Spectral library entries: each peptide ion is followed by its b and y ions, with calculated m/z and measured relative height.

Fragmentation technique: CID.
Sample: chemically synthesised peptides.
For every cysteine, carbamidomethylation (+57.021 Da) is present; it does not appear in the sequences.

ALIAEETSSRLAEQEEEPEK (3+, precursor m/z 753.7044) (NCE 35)
- 251.629, 2 "y4++"
- 276.155, 7 "y2"
- 298.213, 11 "b3"
- 316.150, 5 "y5++"
- 369.250, 12 "b4"
- 373.208, 43 "y3"
- 498.292, 14 "b5"
- 502.251, 33 "y4"
- 509.222, 6 "y8++"
- 529.777, 46 "b10++"
- 586.320, 30 "b11++"
- 621.838, 35 "b12++"
- 627.335, 25 "b6"
- 631.293, 46 "y5"
- 679.333, 30 "y11++"
- 686.359, 60 "b13++"
- 728.383, 28 "b7"
- 760.336, 17 "y6"
- 766.365, 25 "y13++"
- 814.910, 21 "b15++"
- 815.415, 40 "b8"
- 816.889, 16 "y14++"
- 879.431, 59 "b16++"
- 881.411, 28 "y15++"
- 888.395, 33 "y7"
- 902.447, 11 "b9"
- 945.932, 60 "y16++"
- 981.450, 100 "y17++"
- 992.479, 19 "b18++"
- 1017.437, 79 "y8"
- 1037.992, 93 "y18++"
- 1057.000, 31 "b19++"
- 1058.548, 23 "b10"
- 1088.474, 20 "y9"
- 1094.534, 8 "y19++"
- 1171.632, 19 "b11"
- 1201.558, 7 "y10"
- 1242.669, 23 "b12"
- 1371.711, 11 "b13"
- 1499.770, 6 "b14"

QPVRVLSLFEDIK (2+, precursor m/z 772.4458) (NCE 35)
- 226.119, 1 "b2"
- 260.197, 9 "y2"
- 325.187, 1 "b3"
- 347.224, 1 "b6++"
- 375.224, 3 "y3"
- 426.229, 1 "y7++"
- 447.282, 1 "b8++"
- 481.288, 1 "b4"
- 504.266, 2 "y4"
- 532.305, 1 "y9++"
- 580.357, 2 "b5"
- 585.338, 2 "b10++"
- 610.356, 1 "y10++"
- 642.851, 3 "b11++"
- 651.335, 4 "y5"
- 693.441, 3 "b6"
- 699.393, 6 "b12++"
- 708.417, 5 "y12++"
- 764.419, 100 "y6"
- 780.473, 1 "b7"
- 851.451, 2 "y7"
- 893.557, 3 "b8"
- 964.535, 1 "y8"
- 1040.625, 2 "b9"
- 1063.603, 2 "y9"
- 1169.668, 3 "b10"
- 1219.704, 1 "y10"
- 1284.695, 14 "b11"
- 1318.773, 1 "y11"
- 1397.779, 3 "b12"

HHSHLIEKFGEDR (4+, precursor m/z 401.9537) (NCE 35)
- 138.066, 1 "b2++"
- 167.077, 1 "b4+++"
- 175.119, 10 "y1"
- 210.098, 1 "y3++"
- 242.466, 1 "b6+++"
- 250.112, 28 "b4++"
- 251.129, 1 "y6+++"
- 275.125, 19 "b2"
- 290.146, 11 "y2"
- 306.654, 29 "b5++"
- 312.143, 14 "y5++"
- 328.179, 1 "b8+++"
- 331.838, 1 "y8+++"
- 362.157, 4 "b3"
- 363.196, 8 "b6++"
- 369.533, 25 "y9+++"
- 376.190, 15 "y6++"
- 377.202, 14 "b9+++"
- 396.209, 18 "b10+++"
- 415.219, 9 "y10+++"
- 419.188, 6 "y3"
- 427.717, 7 "b7++"
- 439.223, 3 "b11+++"
- 440.712, 28 "y7++"
- 444.230, 28 "y11+++"
- 476.210, 33 "y4"
- 477.565, 18 "b12+++"
- 489.916, 80 "y12+++"
- 491.764, 9 "b8++"
- 497.254, 100 "y8++"
- 499.216, 36 "b4"
- 553.796, 63 "y9++"
- 565.299, 1 "b9++"
- 593.809, 1 "b10++"
- 612.300, 4 "b5"
- 622.325, 4 "y10++"
- 623.278, 24 "y5"
- 665.841, 2 "y11++"
- 725.384, 3 "b6"
- 734.371, 1 "y12++"
- 751.373, 6 "y6"
- 854.427, 2 "b7"
- 880.416, 3 "y7"
- 993.500, 1 "y8"
- 1106.584, 1 "y9"

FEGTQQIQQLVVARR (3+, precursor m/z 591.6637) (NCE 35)
- 166.114, 1 "y2++"
- 175.119, 1 "y1"
- 201.632, 1 "y3++"
- 251.166, 2 "y4++"
- 277.118, 80 "b2"
- 300.701, 2 "y5++"
- 331.220, 1 "y2"
- 334.140, 7 "b3"
- 357.243, 2 "y6++"
- 402.257, 1 "y3"
- 421.272, 5 "y7++"
- 435.187, 8 "b4"
- 501.326, 4 "y4"
- 563.246, 5 "b5"
- 600.394, 1 "y5"
- 605.873, 39 "y10++"
- 669.902, 100 "y11++"
- 691.305, 2 "b6"
- 713.478, 1 "y6"
- 799.936, 3 "b14++"
- 804.389, 38 "b7"
- 813.458, 99 "y14++"
- 841.537, 1 "y7"
- 932.447, 1 "b8"
- 969.595, 1 "y8"
- 1060.506, 1 "b9"
- 1173.590, 1 "b10"
- 1272.658, 1 "b11"
- 1338.796, 1 "y11"
- 1371.727, 1 "b12"

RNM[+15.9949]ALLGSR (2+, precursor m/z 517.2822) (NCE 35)
- 175.119, 78 "y1"
- 216.632, 9 "y4++"
- 245.116, 26 "b4++"
- 262.151, 18 "y2"
- 271.151, 28 "b2"
- 273.174, 9 "y5++"
- 308.692, 8 "y6++"
- 319.172, 12 "y3"
- 358.200, 7 "b6++"
- 386.710, 19 "b7++"
- 418.187, 28 "b3"
- 430.226, 51 "b8++"
- 432.257, 40 "y4"
- 439.232, 22 "y8++"
- 489.224, 100 "b4"
- 545.341, 36 "y5"
- 602.308, 68 "b5"
- 616.378, 57 "y6"
- 715.392, 96 "b6"
- 763.413, 25 "y7"
- 772.413, 61 "b7"
- 859.445, 95 "b8"
- 877.456, 96 "y8"

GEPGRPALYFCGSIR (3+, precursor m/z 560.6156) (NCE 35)
- 175.119, 1 "y1"
- 187.071, 4 "b2"
- 188.121, 1 "y3++"
- 249.127, 1 "b5++"
- 284.124, 1 "b3"
- 288.203, 1 "y2"
- 296.647, 1 "y5++"
- 297.653, 1 "b6++"
- 333.172, 1 "b7++"
- 341.146, 1 "b4"
- 370.181, 4 "y6++"
- 375.235, 1 "y3"
- 389.714, 2 "b8++"
- 432.257, 4 "y4"
- 451.713, 7 "y7++"
- 471.246, 8 "b9++"
- 497.247, 1 "b5"
- 508.255, 1 "y8++"
- 544.780, 6 "b10++"
- 592.287, 5 "y5"
- 592.300, 5 "y10++"
- 594.299, 1 "b6"
- 624.795, 2 "b11++"
- 653.306, 4 "b12++"
- 665.337, 1 "b7"
- 670.351, 2 "y11++"
- 696.822, 1 "b13++"
- 698.861, 2 "y12++"
- 739.356, 4 "y6"
- 747.388, 100 "y13++"
- 753.364, 2 "b14++"
- 778.421, 1 "b8"
- 902.419, 1 "y7"
- 941.484, 1 "b9"
- 1015.503, 1 "y8"
- 1086.540, 1 "y9"
- 1088.552, 1 "b10"
- 1183.593, 1 "y10"

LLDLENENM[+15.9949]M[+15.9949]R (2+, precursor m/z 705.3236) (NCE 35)
- 227.175, 7 "b2"
- 322.154, 9 "y2"
- 342.202, 38 "b3"
- 413.663, 1 "y6++"
- 455.286, 9 "b4"
- 469.190, 21 "y3"
- 478.184, 3 "y7++"
- 534.726, 10 "y8++"
- 583.233, 71 "y4"
- 584.329, 52 "b5"
- 592.240, 30 "y9++"
- 648.782, 18 "y10++"
- 698.372, 6 "b6"
- 712.275, 11 "y5"
- 826.318, 100 "y6"
- 827.415, 51 "b7"
- 941.457, 6 "b8"
- 955.361, 62 "y7"
- 1068.445, 25 "y8"
- 1088.493, 7 "b9"
- 1183.472, 35 "y9"
- 1235.528, 5 "b10"
- 1296.556, 1 "y10"

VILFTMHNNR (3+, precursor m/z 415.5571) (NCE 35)
- 145.085, 1 "y2++"
- 175.119, 1 "y1"
- 202.106, 1 "y3++"
- 213.160, 8 "b2"
- 270.635, 1 "y4++"
- 289.162, 1 "y2"
- 326.244, 1 "b3"
- 336.156, 1 "y5++"
- 386.680, 1 "y6++"
- 403.205, 2 "y3"
- 421.733, 1 "b7++"
- 460.214, 7 "y7++"
- 473.312, 1 "b4"
- 478.755, 1 "b8++"
- 516.756, 100 "y8++"
- 535.776, 1 "b9++"
- 540.264, 1 "y4"
- 573.298, 5 "y9++"
- 574.360, 1 "b5"
- 671.304, 1 "y5"
- 772.352, 1 "y6"
- 919.420, 1 "y7"

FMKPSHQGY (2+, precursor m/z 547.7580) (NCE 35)
- 182.081, 4 "y1"
- 239.103, 3 "y2"
- 279.116, 11 "b2"
- 296.130, 1 "y5++"
- 296.152, 1 "b5++"
- 364.681, 2 "b6++"
- 367.161, 8 "y3"
- 407.211, 6 "b3"
- 408.704, 34 "y7++"
- 428.710, 39 "b7++"
- 457.221, 22 "b8++"
- 474.224, 7 "y8++"
- 504.220, 8 "y4"
- 504.264, 8 "b4"
- 591.252, 5 "y5"
- 591.296, 5 "b5"
- 688.305, 100 "y6"
- 728.355, 29 "b6"
- 816.400, 43 "y7"
- 856.413, 4 "b7"
- 913.435, 1 "b8"
- 947.440, 2 "y8"

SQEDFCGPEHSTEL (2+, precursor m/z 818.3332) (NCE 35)
- 261.145, 2 "y2"
- 345.140, 5 "b3"
- 362.192, 1 "y3"
- 435.204, 1 "y8++"
- 449.224, 1 "y4"
- 460.167, 11 "b4"
- 515.219, 1 "y9++"
- 586.283, 12 "y5"
- 588.753, 1 "y10++"
- 594.225, 1 "b10++"
- 607.236, 11 "b5"
- 637.741, 1 "b11++"
- 646.267, 1 "y11++"
- 688.265, 12 "b12++"
- 710.788, 10 "y12++"
- 715.326, 2 "y6"
- 752.786, 100 "b13++"
- 767.266, 25 "b6"
- 774.817, 1 "y13++"
- 812.378, 1 "y7"
- 824.288, 2 "b7"
- 869.400, 54 "y8"
- 921.341, 1 "b8"
- 1029.431, 36 "y9"
- 1050.383, 6 "b9"
- 1176.499, 28 "y10"
- 1187.442, 10 "b10"
- 1274.474, 9 "b11"
- 1291.526, 26 "y11"
- 1375.522, 26 "b12"
- 1420.568, 27 "y12"
- 1504.564, 1 "b13"

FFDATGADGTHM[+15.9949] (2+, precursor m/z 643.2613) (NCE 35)
- 295.144, 22 "b2"
- 303.112, 8 "y2"
- 403.161, 1 "y8++"
- 404.160, 3 "y3"
- 410.171, 40 "b3"
- 438.679, 1 "y9++"
- 461.181, 25 "y4"
- 481.208, 20 "b4"
- 496.193, 3 "y10++"
- 560.738, 8 "b11++"
- 569.727, 8 "y11++"
- 576.208, 34 "y5"
- 582.256, 30 "b5"
- 647.245, 1 "y6"
- 704.267, 100 "y7"
- 710.314, 11 "b7"
- 805.315, 61 "y8"
- 825.341, 15 "b8"
- 876.352, 27 "y9"
- 882.363, 2 "b9"
- 983.411, 3 "b10"
- 991.379, 72 "y10"
- 1120.469, 12 "b11"
- 1138.447, 2 "y11"

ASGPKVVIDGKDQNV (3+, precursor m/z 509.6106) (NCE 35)
- 159.076, 1 "b2"
- 216.098, 1 "b3"
- 232.129, 2 "y2"
- 302.158, 1 "y5++"
- 313.151, 1 "b4"
- 320.195, 3 "b7++"
- 330.669, 1 "y6++"
- 360.188, 1 "y3"
- 376.737, 16 "b8++"
- 388.183, 10 "y7++"
- 434.250, 18 "b9++"
- 441.246, 1 "b5"
- 444.725, 9 "y8++"
- 462.761, 2 "b10++"
- 475.215, 1 "y4"
- 526.809, 1 "b11++"
- 540.314, 2 "b6"
- 584.322, 1 "b12++"
- 603.310, 1 "y5"
- 639.382, 25 "b7"
- 648.351, 8 "b13++"
- 656.367, 1 "y12++"
- 660.331, 12 "y6"
- 684.878, 8 "y13++"
- 705.373, 100 "b14++"
- 728.394, 1 "y14++"
- 752.466, 9 "b8"
- 775.358, 19 "y7"
- 867.493, 1 "b9"
- 888.442, 1 "y8"
- 924.515, 1 "b10"
- 1052.610, 1 "b11"